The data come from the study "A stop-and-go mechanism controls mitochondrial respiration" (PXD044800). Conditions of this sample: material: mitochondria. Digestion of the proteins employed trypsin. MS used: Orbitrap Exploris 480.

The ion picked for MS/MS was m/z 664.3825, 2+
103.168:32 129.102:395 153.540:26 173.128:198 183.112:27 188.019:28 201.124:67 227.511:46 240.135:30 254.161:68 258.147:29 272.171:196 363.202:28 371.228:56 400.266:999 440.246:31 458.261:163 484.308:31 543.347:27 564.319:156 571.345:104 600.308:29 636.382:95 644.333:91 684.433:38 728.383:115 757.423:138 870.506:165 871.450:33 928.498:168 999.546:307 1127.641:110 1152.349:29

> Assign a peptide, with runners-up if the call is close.
TVKELIEDPRK (prob. 99%)

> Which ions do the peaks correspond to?
y1-H2O 129.102
a2 173.128
b2-H2O 183.112
b2 201.124
internal PR 254.161
internal KEL 371.228
y3 400.266
b4-H2O 440.246
b4 458.261
a5 543.347
y9++ 564.319
b5 571.345
y5 644.333
b6 684.433
y6 757.423
y7 870.506
b8 928.498
y8 999.546
y9 1127.641

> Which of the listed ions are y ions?
y3, y5, y6, y7, y8 and y9.

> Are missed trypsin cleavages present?
The chain stayed uncut after K3 and R10, which makes 2.

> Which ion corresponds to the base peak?
The annotation at m/z 400.266 is y3, which stands for the last 3 residues (PRK), charge 1+.